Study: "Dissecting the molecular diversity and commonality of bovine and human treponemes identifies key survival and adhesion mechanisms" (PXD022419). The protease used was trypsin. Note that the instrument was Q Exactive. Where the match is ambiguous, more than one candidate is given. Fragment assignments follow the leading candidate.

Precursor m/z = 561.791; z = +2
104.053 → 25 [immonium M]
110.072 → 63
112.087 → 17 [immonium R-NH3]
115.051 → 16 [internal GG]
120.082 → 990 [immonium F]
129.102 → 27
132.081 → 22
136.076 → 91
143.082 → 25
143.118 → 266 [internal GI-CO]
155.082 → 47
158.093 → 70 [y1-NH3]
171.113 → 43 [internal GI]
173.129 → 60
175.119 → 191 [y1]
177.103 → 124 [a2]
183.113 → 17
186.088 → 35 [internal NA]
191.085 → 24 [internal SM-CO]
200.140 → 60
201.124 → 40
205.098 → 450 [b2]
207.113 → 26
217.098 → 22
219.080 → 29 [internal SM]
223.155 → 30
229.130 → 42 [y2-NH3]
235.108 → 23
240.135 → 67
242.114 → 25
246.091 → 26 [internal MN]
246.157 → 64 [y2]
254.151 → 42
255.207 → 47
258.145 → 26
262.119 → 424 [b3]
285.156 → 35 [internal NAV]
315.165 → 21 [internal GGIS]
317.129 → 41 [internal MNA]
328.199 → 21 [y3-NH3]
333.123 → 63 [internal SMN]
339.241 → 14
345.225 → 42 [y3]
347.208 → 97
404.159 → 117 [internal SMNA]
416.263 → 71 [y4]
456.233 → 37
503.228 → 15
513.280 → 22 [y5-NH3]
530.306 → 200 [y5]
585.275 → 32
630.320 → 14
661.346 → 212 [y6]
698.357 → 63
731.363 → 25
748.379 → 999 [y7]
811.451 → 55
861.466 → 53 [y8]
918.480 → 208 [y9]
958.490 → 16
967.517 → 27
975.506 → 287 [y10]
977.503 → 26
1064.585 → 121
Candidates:
- FGGISMNAVAR: 99%
Chemical formula: C48H79N15O14S | Backbone bonds with an ion: 10 of 10 | Neutral mass: 1121.567 Da | Order taken from the database: none
Looks chimeric with: VTGTVYPGVILESHGR [z=3] - 201.12 is b2 | 258.15 is b3 | 456.23 is y4 | 585.28 is y5 | 698.36 is y6 | 1064.59 is y10